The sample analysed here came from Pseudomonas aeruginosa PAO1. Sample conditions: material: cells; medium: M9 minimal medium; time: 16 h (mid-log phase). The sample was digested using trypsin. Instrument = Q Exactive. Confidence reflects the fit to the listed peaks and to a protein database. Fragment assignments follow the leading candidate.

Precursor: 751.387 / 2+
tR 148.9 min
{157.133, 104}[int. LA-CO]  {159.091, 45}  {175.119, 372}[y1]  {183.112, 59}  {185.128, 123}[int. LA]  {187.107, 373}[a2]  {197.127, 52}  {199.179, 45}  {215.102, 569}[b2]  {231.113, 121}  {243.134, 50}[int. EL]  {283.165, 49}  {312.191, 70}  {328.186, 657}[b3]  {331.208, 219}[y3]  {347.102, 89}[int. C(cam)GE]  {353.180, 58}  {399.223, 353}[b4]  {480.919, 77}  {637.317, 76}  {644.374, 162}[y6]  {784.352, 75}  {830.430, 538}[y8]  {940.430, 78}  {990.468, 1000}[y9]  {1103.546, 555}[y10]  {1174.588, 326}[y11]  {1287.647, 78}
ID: DVLALC(cam)GELAEGVR
Match confidence: 0.99
Elemental formula: C63H108N18O22S | Explained intensity: 86% | Protein's organism: Pseudomonas aeruginosa | Neutral mass: 1500.759 Da